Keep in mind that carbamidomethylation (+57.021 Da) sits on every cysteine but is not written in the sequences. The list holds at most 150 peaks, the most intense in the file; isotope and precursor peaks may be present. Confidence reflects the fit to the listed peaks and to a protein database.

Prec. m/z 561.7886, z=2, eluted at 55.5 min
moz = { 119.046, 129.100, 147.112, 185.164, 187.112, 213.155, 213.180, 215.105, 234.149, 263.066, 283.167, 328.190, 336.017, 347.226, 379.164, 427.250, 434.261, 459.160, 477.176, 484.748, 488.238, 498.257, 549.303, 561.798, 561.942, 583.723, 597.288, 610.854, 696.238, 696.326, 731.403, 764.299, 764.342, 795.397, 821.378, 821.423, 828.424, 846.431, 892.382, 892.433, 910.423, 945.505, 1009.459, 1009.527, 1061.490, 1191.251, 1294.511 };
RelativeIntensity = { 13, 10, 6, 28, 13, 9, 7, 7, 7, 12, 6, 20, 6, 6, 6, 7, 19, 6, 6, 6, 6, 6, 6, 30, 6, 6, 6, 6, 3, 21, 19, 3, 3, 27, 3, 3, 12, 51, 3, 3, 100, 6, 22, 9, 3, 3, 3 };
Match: IVDVM(ox)DSLSK
Reliability: 0.99
Close rivals: none
Elemental formula: C47H83N11O18S
Monoisotopic mass: 1121.5638 Da
Precursor mass error: -1.0 ppm
Share of listed intensity explained: 44%
Order not fixed by the main ion series: I1-V2, M5-D6
Peak identities:
- y1, 147.11
- a2, 185.16
- int VD, 215.11
- y2, 234.15
- b3, 328.19
- y3, 347.23
- b4, 427.25
- y4, 434.26
- y6, 696.33
- y7, 795.40
- y8, 910.42

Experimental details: The biological source of the sample is Arabidopsis thaliana. Recorded for this sample: material: seedlings, GFP immunoprecipitate; extract: anti-GFP co-immunoprecipitation. The sample was digested using trypsin. The mass spectrometer was TripleTOF 5600.